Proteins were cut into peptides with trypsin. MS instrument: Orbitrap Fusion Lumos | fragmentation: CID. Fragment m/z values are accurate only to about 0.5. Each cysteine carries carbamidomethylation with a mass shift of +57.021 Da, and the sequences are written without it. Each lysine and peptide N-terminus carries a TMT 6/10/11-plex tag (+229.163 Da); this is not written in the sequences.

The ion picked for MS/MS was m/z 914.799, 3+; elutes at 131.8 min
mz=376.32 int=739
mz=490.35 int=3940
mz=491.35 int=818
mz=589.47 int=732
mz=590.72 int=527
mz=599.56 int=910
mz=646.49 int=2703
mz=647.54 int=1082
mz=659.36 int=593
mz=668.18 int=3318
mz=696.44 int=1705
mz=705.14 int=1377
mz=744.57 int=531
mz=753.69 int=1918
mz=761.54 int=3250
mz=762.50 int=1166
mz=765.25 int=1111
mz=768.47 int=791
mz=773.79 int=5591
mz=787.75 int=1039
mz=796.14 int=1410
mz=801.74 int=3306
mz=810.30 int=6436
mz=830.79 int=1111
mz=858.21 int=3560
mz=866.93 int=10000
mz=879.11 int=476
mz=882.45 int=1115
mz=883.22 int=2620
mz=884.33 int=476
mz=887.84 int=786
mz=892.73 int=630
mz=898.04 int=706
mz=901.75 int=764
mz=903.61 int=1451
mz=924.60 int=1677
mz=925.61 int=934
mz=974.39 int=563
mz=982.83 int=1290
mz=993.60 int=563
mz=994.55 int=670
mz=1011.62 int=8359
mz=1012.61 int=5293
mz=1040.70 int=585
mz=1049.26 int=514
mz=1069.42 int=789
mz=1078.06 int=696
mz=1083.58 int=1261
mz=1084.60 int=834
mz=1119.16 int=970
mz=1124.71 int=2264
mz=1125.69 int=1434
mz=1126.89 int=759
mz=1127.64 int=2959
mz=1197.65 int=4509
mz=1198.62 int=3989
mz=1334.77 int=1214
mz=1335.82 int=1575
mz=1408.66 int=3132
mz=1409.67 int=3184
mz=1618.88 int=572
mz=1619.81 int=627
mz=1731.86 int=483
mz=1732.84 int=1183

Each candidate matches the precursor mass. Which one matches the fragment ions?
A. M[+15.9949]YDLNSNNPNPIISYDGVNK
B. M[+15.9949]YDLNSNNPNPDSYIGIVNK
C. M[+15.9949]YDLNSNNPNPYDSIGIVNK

M[+15.9949]YDLNSNNPNPIISYDGVNK, candidate A. How many b and y ions does each candidate match? 20 for A, 13 for B and 13 for C.

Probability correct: 99%
Explained peaks: 376.32 [y1], 490.35 [y2], 491.35 [y2 iso1], 589.47 [y3], 599.56 [b8++], 646.49 [y4], 647.54 [y4 iso1], 668.18 [y10++], 705.14 [b10++], 753.69 [b11++], 761.54 [y5], 762.50 [y5 iso1], 768.47 [b4], 773.79 [y12++], 810.30 [b12++], 830.79 [y13++], 866.93 [b13++], 882.45 [b5], 887.84 [y14++], 924.60 [y6], 925.61 [y6 iso1], 982.83 [b15-H2O++], 993.60 [y7-H2O], 994.55 [y7-NH3], 1011.62 [y7], 1012.61 [y7 iso1], 1049.26 [b16++], 1083.58 [b7], 1084.60 [b7 iso1], 1124.71 [y8], 1125.69 [y8 iso1], 1197.65 [b8], 1198.62 [b8 iso1], 1334.77 [y10], 1408.66 [b10], 1409.67 [b10 iso1], 1618.88 [b12], 1619.81 [b12 iso1], 1731.86 [b13]